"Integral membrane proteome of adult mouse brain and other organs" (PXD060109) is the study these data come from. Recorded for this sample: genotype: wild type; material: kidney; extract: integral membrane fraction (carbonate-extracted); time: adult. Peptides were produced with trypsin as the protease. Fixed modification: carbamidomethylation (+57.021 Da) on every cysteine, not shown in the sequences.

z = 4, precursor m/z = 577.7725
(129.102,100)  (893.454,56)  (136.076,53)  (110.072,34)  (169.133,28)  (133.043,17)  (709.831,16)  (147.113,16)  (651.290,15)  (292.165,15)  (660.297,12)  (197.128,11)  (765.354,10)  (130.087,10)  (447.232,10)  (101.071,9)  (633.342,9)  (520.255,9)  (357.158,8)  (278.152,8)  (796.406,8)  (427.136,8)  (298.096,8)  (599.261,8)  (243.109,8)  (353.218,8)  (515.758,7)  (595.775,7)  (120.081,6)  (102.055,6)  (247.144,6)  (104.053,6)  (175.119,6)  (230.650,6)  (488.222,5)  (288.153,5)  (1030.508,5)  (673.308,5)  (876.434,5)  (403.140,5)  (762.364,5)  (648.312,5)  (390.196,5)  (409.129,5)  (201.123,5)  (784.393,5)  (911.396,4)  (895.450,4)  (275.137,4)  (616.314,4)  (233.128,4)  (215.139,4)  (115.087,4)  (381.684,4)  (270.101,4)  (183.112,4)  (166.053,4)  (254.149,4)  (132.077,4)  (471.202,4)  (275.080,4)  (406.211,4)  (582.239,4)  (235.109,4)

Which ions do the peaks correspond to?
y(1)	147.11
y(2)	278.15
y(3)	406.21
y(4)	520.26
y(5)	633.34
y(6)	796.41
y(7)	893.45
y(7) 2+	447.23
y(8)	1030.51
y(8) 2+	515.76
y(9) 2+	595.78
y(10) 2+	660.30
y(11) 2+	709.83
b(2)	292.17
b(5)	648.31
b(6)	762.36
b(6) 2+	381.68
y(1)-H2O	129.10
y(1)-NH3	130.09
y(5)-NH3	616.31
y(6)-NH3 2+	390.20
y(7)-NH3	876.43
y(10)-H2O 2+	651.29
y(12)-NH3 2+	765.35
b(2)-NH3	275.14
internal PV-CO	169.13
internal PV	197.13
internal NQ	243.11
internal CH-CO	270.10
internal CN	275.08
internal CH	298.10
internal PVC	357.16
internal CNQ	403.14
internal ECH-H2O	409.13
internal ECH	427.14
internal PVCN	471.20
internal PVCNQ	599.26
imm(Q)	101.07
imm(E)	102.06
imm(M)	104.05
imm(H)	110.07
imm(C(cam))	133.04
imm(Y)	136.08

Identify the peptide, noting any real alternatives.
YKPVCNQVECHPYLNQMK (very strong, 99%)

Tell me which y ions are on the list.
y1, y2, y3, y4, y5, y6, y7, y8, y9, y10 and y11.

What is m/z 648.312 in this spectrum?
m/z 648.312 is due to b(5), that is, the first 5 residues (YKPVC), charge 1+.

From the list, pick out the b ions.
b2, b5 and b6.